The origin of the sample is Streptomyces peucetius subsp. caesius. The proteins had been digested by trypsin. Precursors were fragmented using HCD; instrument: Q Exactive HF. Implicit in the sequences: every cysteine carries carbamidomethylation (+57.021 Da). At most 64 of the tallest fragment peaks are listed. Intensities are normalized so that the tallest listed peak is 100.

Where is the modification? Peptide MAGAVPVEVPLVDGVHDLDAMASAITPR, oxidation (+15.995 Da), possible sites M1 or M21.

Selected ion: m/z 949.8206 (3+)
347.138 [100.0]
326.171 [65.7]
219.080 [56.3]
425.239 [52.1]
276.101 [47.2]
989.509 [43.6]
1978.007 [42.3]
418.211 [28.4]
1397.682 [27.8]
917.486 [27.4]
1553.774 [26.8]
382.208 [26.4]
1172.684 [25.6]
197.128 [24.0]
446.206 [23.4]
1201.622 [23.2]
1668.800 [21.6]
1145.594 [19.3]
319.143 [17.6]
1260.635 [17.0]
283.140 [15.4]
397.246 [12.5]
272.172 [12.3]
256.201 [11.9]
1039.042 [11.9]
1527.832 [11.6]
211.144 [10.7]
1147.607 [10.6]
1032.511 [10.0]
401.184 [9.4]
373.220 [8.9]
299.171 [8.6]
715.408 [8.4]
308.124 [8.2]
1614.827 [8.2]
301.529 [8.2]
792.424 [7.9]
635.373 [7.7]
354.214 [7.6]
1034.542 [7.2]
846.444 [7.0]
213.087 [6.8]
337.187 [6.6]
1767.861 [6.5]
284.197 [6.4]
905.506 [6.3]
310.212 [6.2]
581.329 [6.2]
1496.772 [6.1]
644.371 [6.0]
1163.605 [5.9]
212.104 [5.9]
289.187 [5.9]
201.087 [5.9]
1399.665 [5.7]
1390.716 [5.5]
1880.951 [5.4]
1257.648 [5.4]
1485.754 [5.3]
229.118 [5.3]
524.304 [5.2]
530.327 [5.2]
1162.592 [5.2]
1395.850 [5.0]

Evidence: b2 at 219.080, b3 at 276.101 and b4 at 347.138. Fits M1. Does not fit M21. The site is M1, that is, M[+15.9949]AGAVPVEVPLVDGVHDLDAMASAITPR.

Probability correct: 99%
Annotation:
197.128  int VP
211.144  int PL
212.104  b3-CH4SO
219.080  b2
229.118  int VE
272.172  y2
276.101  b3
283.140  b4-CH4SO
299.171  int AGAV
310.212  int VPL
319.143  a4
326.171  int PVE
347.138  b4
373.220  y3
382.208  b5-CH4SO
418.211  a5
425.239  int VPVE
446.206  b5
581.329  int PLVDGV
635.373  int PVEVPL
644.371  y6
715.408  y7
846.444  y8
917.486  y9
989.509  y19++
1032.511  y10
1039.042  y20++
1145.594  y11
1201.622  y23++
1260.635  y12
1397.682  y13
1553.774  y15
1668.800  y16
1767.861  y17
1880.951  y18
1978.007  y19
Likely interfering peptide: SGYAEEVQELFDQLAAK (2+), giving y3 289.187, b3 308.124, y5 530.327, y7 792.424, y8 905.506, y12 1390.716